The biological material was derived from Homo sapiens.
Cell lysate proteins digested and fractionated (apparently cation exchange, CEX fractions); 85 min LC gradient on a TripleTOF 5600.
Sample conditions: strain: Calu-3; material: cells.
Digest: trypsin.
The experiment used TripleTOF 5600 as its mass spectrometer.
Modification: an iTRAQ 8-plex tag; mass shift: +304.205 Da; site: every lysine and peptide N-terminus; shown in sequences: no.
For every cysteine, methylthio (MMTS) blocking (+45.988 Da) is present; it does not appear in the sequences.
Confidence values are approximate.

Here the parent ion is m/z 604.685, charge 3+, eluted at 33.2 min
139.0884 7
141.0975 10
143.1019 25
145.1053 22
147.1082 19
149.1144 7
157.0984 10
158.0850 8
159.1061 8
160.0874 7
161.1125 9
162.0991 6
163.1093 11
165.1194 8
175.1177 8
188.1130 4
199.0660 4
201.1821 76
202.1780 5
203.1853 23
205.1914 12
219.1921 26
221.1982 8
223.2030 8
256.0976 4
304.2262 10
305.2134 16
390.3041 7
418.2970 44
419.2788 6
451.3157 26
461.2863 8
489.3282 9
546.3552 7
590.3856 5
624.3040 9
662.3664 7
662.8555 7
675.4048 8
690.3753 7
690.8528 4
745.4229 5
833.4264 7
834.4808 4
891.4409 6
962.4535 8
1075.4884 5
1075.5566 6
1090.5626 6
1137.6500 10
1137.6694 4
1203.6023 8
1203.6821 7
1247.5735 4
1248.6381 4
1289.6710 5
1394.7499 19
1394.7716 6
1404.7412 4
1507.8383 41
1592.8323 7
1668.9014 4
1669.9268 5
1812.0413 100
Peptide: LAGESESNLRK [high, 99%]
Mods: only the fixed ones | Chemical formula: C63[13C]14H134N22[15N]2O25 | Calculated mass: 1811.0362 Da | Intensity explained: 33% | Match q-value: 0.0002 | Source protein: Transitional endoplasmic reticulum ATPase (VCP, P55072) | Taxon: Homo sapiens | Observed mass: 1811.033 Da | Residues whose order the peaks leave open: S5-E6, S7-R10
Matched peaks: cleaved tag (305.2134) | a1 (390.3041) | b1 (418.2970) | y1 (451.3157) | y5^2+ (461.2863) | b2 (489.3282) | b3 (546.3552) | y2-NH3 (590.3856) | y9^2+ (662.3664) | b4 (675.4048) | y7 (1137.6500) | y10 (1394.7499) | prec (1812.0413)